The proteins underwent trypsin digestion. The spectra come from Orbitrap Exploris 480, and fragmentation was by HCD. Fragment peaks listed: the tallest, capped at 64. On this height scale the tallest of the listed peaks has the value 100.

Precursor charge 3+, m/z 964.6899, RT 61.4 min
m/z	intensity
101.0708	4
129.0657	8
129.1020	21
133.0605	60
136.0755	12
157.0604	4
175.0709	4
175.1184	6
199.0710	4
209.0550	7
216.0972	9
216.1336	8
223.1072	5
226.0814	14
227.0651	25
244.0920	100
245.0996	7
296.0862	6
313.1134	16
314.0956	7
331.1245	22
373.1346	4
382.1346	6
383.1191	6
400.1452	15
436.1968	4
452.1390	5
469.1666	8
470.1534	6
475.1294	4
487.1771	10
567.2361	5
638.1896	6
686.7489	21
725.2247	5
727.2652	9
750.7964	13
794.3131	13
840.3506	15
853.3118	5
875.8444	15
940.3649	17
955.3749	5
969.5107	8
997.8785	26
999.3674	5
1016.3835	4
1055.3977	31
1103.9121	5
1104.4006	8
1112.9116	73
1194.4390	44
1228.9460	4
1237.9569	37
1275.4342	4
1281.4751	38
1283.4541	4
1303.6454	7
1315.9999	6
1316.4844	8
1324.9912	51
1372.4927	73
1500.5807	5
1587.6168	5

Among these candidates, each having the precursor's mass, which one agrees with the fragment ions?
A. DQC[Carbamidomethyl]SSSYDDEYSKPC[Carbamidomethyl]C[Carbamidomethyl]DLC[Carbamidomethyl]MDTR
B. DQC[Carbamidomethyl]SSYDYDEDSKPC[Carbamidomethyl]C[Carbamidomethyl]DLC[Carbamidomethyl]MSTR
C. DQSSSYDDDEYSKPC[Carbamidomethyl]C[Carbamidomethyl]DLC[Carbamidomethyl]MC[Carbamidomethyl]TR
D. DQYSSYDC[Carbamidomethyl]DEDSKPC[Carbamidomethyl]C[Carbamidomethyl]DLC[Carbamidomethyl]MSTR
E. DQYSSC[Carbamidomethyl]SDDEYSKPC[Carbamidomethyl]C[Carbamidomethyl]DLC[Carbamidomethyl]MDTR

Selected: C, DQSSSYDDDEYSKPC[Carbamidomethyl]C[Carbamidomethyl]DLC[Carbamidomethyl]MC[Carbamidomethyl]TR. Totals of matched b and y ions: 3 for A, 3 for B, 24 for C, 3 for D and 3 for E.

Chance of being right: 99%
Labelled peaks: b2+ (244.0920); y17++ (1112.9116); y10+ (1372.4927); y21++ (1324.9912); y18++ (1194.4390); y20++ (1281.4751); y19++ (1237.9569); y16++ (1055.3977); y15++ (997.8785); b2-NH3+ (227.0651); b3+ (331.1245); y10++ (686.7489); y14++ (940.3649); b3-H2O+ (313.1134); b4-H2O+ (400.1452); y13++ (875.8444); y6+ (840.3506); b2-H2O+ (226.0814); y11++ (750.7964); y12++ (794.3131); Imm-Y (136.0755); b5-H2O+ (487.1771); y5+ (727.2652); a2+ (216.0972); int SK (216.1336); y17-NH3++ (1104.4006); b3-NH3+ (314.0956); y1+ (175.1184); y7+ (955.3749); y12+ (1587.6168); y4+ (567.2361); y11+ (1500.5807); y3+ (436.1968); int SS-H2O (157.0604); Imm-Q (101.0708); int DDDE (475.1294); y9+ (1275.4342); int SS (175.0709)